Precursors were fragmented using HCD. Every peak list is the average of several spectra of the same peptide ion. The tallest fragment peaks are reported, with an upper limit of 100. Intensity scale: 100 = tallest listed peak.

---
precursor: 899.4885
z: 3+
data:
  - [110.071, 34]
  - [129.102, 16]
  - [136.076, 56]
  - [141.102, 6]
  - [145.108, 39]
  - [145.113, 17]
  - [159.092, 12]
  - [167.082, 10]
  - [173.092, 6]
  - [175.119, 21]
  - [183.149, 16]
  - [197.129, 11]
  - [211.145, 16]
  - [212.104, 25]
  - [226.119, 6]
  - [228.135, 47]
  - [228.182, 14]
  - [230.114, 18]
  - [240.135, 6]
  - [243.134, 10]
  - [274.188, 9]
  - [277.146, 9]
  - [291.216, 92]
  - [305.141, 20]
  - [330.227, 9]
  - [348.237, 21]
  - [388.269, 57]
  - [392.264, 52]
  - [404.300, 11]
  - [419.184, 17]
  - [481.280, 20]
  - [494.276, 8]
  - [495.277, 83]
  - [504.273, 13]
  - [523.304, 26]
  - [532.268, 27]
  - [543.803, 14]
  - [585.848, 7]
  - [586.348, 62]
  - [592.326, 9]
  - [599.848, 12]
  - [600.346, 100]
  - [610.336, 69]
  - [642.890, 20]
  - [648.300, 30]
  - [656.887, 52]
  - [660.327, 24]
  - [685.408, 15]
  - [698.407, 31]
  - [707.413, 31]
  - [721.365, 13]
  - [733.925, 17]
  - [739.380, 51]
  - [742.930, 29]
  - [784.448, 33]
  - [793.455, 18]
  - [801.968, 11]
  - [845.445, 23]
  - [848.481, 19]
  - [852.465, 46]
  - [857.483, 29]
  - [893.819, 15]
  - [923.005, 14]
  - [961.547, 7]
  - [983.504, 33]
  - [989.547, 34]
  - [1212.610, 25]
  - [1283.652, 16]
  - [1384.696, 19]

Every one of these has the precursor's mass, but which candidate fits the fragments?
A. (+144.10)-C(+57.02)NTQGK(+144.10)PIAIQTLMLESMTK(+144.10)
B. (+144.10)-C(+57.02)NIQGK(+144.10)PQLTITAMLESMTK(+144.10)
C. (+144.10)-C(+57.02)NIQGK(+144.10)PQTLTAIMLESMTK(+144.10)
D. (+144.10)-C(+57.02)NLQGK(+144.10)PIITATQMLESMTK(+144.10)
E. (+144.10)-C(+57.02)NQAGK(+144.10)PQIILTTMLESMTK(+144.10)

Choice D, (+144.10)-C(+57.02)NLQGK(+144.10)PIITATQMLESMTK(+144.10). b and y ions matched in the spectrum: 12 for A, 16 for B, 16 for C, 24 for D and 11 for E.

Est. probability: 99%
Fragment assignments: 600.346 is b8(2+), 291.216 is y1, 495.277 is b6(2+), 610.336 is y4, 392.264 is y2, 656.887 is b9(2+), 739.380 is y5, 228.135 is int NL, 852.465 is y6, 145.108 is intact tag, 989.547 is b6, 983.504 is y7, 784.448 is b12-H2O(2+), 698.407 is b10-H2O(2+), 707.413 is b10(2+), 857.483 is b13(2+), 742.930 is b11(2+), 532.268 is b3, 523.304 is y3, 212.104 is int TQ-H2O, 1212.610 is y9, 660.327 is b4, 305.141 is b1, 848.481 is b13-H2O(2+), 1384.696 is y11, 793.455 is b12(2+), 230.114 is int TQ, 419.184 is b2, 733.925 is b11-H2O(2+), 183.149 is int PI-CO, 211.145 is int PI, 1283.652 is y10, 893.819 is prec-NH3(3+), 543.803 is b7(2+), 923.005 is b14(2+), 504.273 is a3, 721.365 is y5-H2O, 243.134 is int LE, 330.227 is int GK(+144.10), 277.146 is a1, 592.326 is y4-H2O, 274.188 is y1-NH3, 961.547 is a6, 173.092 is int TA